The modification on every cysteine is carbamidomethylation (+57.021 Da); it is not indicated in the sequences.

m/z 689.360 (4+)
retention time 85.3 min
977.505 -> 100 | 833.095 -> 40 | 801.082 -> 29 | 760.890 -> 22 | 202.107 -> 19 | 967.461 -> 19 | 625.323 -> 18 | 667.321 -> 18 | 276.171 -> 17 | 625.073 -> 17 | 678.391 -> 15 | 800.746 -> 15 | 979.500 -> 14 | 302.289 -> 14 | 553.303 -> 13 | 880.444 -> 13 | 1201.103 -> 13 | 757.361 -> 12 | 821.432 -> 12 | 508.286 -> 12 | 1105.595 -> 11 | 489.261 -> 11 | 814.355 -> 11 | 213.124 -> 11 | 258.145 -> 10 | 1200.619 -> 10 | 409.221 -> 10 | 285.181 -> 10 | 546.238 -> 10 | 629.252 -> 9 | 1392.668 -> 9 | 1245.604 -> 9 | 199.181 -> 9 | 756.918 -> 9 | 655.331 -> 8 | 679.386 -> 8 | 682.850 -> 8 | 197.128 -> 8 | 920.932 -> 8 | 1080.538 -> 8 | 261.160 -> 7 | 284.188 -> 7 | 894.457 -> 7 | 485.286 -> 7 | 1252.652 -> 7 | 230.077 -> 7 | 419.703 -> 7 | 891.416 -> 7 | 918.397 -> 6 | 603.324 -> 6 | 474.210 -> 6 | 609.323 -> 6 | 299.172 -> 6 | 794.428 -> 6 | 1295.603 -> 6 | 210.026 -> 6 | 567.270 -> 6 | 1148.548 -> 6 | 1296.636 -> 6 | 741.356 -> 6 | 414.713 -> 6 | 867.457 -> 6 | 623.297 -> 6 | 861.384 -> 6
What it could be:
  SAVPPDGFDKVEFLFKPSDGLVSFR, 0.99
PTMs: none; Theoretical neutral mass: 2753.4065 Da; Cleavages seen: 12 of 24; Precursor neutral mass: 2753.411 Da; Order not fixed by the main ion series: S1-V3, P5-D6, G7-V11, F13-L14, S18-D19, G20-L21, S23-R25
What each peak is:
409.221  y3
508.286  y4
678.391  y6
880.444  y8
977.505  y9
489.261  y9²⁺
1105.595  y10
553.303  y10²⁺
1252.652  y11
756.918  y13²⁺
821.432  y14²⁺
1200.619  y21²⁺
800.746  y21³⁺
833.095  y22³⁺
625.073  y22⁴⁺
258.145  b3
567.270  b6
629.252  int PPDGFD
625.323  y22⁴⁺ 13C
801.082  y21³⁺ 13C

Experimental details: In terms of species, the sample is from Ectocarpus siliculosus. Conditions of this sample: strain: Ec32; material: histones from isolated nuclei; extract: acid-extracted histones, SDS-PAGE gel band, protease digest. For digestion, trypsin was used. Precursors were fragmented using HCD; instrument: Q Exactive HF-X.